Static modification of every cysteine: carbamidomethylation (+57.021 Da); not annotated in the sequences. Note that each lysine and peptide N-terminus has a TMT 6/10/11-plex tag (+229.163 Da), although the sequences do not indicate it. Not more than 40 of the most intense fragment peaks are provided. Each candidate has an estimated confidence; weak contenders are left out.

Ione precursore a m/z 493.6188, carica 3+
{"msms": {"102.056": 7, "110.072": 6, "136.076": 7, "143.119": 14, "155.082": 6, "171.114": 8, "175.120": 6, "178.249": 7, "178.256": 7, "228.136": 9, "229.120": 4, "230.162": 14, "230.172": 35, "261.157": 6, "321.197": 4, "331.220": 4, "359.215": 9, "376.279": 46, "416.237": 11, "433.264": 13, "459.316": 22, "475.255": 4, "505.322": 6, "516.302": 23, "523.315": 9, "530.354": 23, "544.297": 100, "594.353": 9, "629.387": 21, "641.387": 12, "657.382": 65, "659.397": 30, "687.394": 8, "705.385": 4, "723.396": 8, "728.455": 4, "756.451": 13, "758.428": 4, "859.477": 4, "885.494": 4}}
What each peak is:
  544.297 b3
  657.382 b4
  376.279 y1
  230.172 intact tag
  659.397 y4-CH4SO
  516.302 a3
  530.354 y3-CH4SO
  459.316 y2-CH4SO
  629.387 a4
  756.451 b5
  416.237 b2
  523.315 y2
  594.353 y3
  359.215 b1
  723.396 y4
  102.056 imm(E)
  728.455 a5
  331.220 a1
  705.385 y4-H2O
  885.494 b6
  229.120 internal-VE
Assignment: EGQLVEAM(+15.99)K
Confidence in the match: 99%
Mods: oxidation on M8 | Formula: C58[13C]8H113N13[15N]2O20S | Monoisotopic mass: 1477.8216 Da | Mass error: +8.8 ppm | Intensity explained: 76% | Observed mass: 1477.835 Da | Order taken from the database: none

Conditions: Sample species: Desulfitobacterium hafniense DCB-2. Sample details: strain: DCB-2; material: cells; extract: OFF-Gel peptide fraction; fraction: 02. Protease for the digest: trypsin. Spectra were acquired by HCD fragmentation; the instrument was Orbitrap Fusion Lumos.